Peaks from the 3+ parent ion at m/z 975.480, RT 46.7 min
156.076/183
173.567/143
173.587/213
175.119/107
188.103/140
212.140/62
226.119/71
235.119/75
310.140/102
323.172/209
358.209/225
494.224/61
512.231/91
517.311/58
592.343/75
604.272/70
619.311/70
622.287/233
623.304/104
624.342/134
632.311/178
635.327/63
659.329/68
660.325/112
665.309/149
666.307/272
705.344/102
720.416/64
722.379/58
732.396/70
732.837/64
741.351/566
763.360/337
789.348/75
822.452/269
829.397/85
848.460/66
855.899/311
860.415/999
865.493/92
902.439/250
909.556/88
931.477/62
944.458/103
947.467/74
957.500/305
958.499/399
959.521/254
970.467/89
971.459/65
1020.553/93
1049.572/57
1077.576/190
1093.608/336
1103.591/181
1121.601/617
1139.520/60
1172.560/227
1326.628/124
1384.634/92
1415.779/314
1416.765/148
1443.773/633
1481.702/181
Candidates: {"RPTTPAPTPTTPPQPPDPSQPPPGPMQH": "highly likely, 90%"}
Modified residues: none
Share of listed intensity explained: 58%
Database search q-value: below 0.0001
Protein's organism: Mus musculus
Assignments: 156.076 = y1, 512.231 = y4, 666.307 = y6, 763.360 = y7, 860.415 = y8, 1172.560 = y11, 1384.634 = y13, 1481.702 = y14, 741.351 = y14^2, 902.439 = y17^2, 822.452 = b8, 1020.553 = b10, 1121.601 = b11, 1443.773 = b14, 494.224 = y4-H2O, 732.837 = y14-NH3^2, 1103.591 = b11-H2O, 1093.608 = a11, 1415.779 = a14, 226.119 = int PQ, 310.140 = int PPD, 323.172 = int PPQ, 622.287 = int PPDPSQ, 632.311 = int PPQPPD

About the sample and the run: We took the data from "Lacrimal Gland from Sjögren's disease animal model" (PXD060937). organism=Mus musculus. Recorded for this sample: material: lacrimal gland; strain: NOR/LtJ (NOD-derived); health: Sjögren's disease model (dry eye); time: 38 weeks of age; extract: urea lysate, S-Trap tryptic digest. Peptides were generated by digestion with trypsin. Fragment spectra were generated by HCD and measured on Orbitrap Fusion ETD.